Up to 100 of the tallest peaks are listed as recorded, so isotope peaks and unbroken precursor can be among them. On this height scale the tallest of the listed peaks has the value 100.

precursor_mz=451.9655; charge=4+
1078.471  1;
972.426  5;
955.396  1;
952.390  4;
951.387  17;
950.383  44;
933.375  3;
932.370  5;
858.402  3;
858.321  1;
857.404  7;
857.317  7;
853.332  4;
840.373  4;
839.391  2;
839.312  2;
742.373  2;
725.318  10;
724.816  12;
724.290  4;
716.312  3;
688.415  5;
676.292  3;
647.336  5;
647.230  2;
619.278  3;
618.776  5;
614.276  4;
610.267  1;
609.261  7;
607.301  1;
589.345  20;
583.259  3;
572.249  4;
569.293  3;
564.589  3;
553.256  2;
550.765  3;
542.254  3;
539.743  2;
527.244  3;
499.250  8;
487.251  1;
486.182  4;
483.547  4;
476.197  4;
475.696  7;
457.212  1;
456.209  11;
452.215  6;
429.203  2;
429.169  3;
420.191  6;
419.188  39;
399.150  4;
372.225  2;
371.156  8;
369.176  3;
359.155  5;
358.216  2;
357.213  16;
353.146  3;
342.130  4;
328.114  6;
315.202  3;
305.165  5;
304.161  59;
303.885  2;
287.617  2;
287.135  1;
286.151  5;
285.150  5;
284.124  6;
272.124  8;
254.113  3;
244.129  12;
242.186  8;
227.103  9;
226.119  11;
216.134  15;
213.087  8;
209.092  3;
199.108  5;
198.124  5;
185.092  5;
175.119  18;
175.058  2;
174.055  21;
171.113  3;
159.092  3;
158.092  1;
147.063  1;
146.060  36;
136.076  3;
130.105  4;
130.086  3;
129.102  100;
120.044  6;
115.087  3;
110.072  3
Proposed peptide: IKDPDASKPEDW(kyn)DER [strong]
Elemental formula: C76H117N21O30 | Mass error: +3.0 ppm | Explained intensity: 49% | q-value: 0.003 | Taxon: Homo sapiens | Order not shown by the fragments: none
Interpreted peaks: 158.092 y1-NH3; 159.092 immonium W; 175.119 y1; 242.186 b2; 284.124 int(PDA); 285.150 b5++; 286.151 y2-H2O; 287.135 y2-NH3; 304.161 y2; 305.165 y2 M+1; 328.114 int(DPD); 342.130 int(PED); 357.213 b3; 358.216 b3 M+1; 371.156 int(PDAS); 399.150 int(DPDA); 419.188 y3; 420.191 y3 M+1; 456.209 int(KDPD); 457.212 int(KDPD) M+1; 475.696 y7++; 476.197 y7++ M+1; 483.547 y12+++; 499.250 int(PDASK); 539.743 y8++; 564.589 y14+++; 569.293 b5; 583.259 y9++; 609.261 y4; 610.267 y4 M+1; 618.776 y10++; 619.278 y10++ M+1; 647.230 int(PEDW(kyn)D); 676.292 y11++; 724.290 y5; 724.816 y12++; 725.318 y12++ M+1; 853.332 y6; 932.370 y7-H2O; 933.375 y7-H2O M+1; 950.383 y7; 951.387 y7 M+1; 952.390 y7 M+2; 1078.471 y8

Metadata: Source species: Homo sapiens. For digestion, trypsin was used. Instrument used: Q Exactive. Fragmentation used: HCD.